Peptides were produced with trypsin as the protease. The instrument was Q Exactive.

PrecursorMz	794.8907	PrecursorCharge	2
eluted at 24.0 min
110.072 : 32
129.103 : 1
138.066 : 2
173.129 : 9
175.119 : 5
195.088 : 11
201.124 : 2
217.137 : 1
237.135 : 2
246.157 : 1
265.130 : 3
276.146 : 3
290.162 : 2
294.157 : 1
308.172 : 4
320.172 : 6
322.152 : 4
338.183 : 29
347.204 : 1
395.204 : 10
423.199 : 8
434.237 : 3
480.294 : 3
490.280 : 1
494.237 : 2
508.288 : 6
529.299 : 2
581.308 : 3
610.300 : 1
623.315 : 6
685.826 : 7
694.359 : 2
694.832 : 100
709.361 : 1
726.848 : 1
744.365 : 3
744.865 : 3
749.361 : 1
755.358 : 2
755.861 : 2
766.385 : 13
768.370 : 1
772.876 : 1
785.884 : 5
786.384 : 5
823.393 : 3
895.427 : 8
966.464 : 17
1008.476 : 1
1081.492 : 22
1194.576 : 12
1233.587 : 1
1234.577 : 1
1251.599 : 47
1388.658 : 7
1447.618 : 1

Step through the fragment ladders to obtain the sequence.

The precursor, m/z 794.8907 with charge state 2+, has neutral mass 1587.767 Da.

Starting from water plus a proton (19.018), the y series reads from the C-terminus:
y1 175.119: +156.101 = R
y2 246.157: +71.038 = A
y3 347.204: +101.047 = T
y4 434.237: +87.033 = S
y5 581.308: +147.071 = F
y6 709.361: +128.053 = Q
y7 766.385: +57.024 = G
y8 895.427: +129.042 = E
y9 966.464: +71.037 = A
y10 1081.492: +115.028 = D
y11 1194.576: +113.084 = L/I
y12 1251.599: +57.023 = G
y13 1388.658: +137.059 = H
Remainder from the last y ion to MH+: 200.12 = a gap, perhaps L/I + S, or T + V

We read the b series from the N-terminus, starting from a proton (1.007):
b2 201.124: +200.117 = a gap, perhaps L/I + S, or T + V
b3 338.183: +137.059 = H
b4 395.204: +57.021 = G
b5 508.288: +113.084 = L/I
b6 623.315: +115.027 = D
b7 694.359: +71.044 = A
b8 823.393: +129.034 = E
b10 1008.476: +185.083 = a gap, perhaps A + N, or G + Q

These singly charged ions give only part of the sequence: {200.117}HGLDAEGQFSTAR. Read L as L or I.

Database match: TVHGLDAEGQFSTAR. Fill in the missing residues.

TV accounts for the 200.117 gap (calc. 200.116).
Total: 1587.764 Da calculated, 1587.767 Da from the precursor.

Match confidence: 99%
Peak labels:
175.119 → y1
246.157 → y2
347.204 → y3
434.237 → y4
581.308 → y5
709.361 → y6
766.385 → y7
895.427 → y8
966.464 → y9
1081.492 → y10
1194.576 → y11
1251.599 → y12
1388.658 → y13
694.832 → y13(2+)
744.365 → y14(2+)
201.124 → b2
338.183 → b3
395.204 → b4
508.288 → b5
623.315 → b6
694.359 → b7
823.393 → b8
1008.476 → b10
749.361 → y7-17
1233.587 → y12-18
1234.577 → y12-17
685.826 → y13-18(2+)
320.172 → b3-18
490.280 → b5-18
173.129 → a2
480.294 → a5
785.884 → precursor-18(2+)
786.384 → precursor-17(2+)
195.088 → internal HG
237.135 → internal VH
294.157 → internal VHG
308.172 → internal HGL
423.199 → internal HGLD
110.072 → imm(H)
744.865 → y14(2+) iso1